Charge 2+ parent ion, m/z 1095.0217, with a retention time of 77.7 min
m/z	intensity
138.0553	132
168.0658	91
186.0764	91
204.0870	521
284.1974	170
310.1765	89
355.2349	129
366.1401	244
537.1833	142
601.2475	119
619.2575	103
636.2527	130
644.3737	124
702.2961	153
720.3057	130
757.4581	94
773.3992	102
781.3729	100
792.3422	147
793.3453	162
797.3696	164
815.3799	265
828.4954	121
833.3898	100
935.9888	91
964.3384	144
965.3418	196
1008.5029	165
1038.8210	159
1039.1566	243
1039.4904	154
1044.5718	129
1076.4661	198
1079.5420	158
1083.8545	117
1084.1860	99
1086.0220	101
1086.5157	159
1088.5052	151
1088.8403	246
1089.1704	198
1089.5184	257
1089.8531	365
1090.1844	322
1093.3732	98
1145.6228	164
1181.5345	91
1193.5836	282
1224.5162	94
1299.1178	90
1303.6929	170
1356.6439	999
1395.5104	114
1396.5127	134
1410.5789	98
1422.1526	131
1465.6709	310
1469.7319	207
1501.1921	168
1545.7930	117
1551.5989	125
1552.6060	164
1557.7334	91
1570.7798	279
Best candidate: DDSSTLTIYNANIDDAGIYK (0.90)
Mods: none; Calculated mass: 2188.0172 Da; Precursor error: +5.3 ppm; Matched intensity: 31%; Cleavages seen: 8 of 19; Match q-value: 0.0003; Source protein: Neural cell adhesion molecule 1 (Ncam1, P13595); Organism: Mus musculus; Observed mass: 2188.029 Da; Specificity: one end was not made by the enzyme
What each peak is:
310.1765: y2
781.3729: y7
1008.5029: y9
1079.5420: y10
1193.5836: y11
1356.6439: y12
1469.7319: y13
1570.7798: y14
619.2575: b6
720.3057: b7
833.3898: b8
1181.5345: b11
601.2475: b6-H2O
702.2961: b7-H2O
815.3799: b8-H2O
1086.0220: precursor-H2O(2+)
1086.5157: precursor-H2O(2+) iso1

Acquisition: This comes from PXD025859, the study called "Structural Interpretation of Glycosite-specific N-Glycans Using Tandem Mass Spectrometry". The sample: organism: Mus musculus; material: brain; treatment: sialidase. Peptides were produced with trypsin as the protease. Spectra were acquired by HCD fragmentation; the instrument was Orbitrap Fusion Lumos.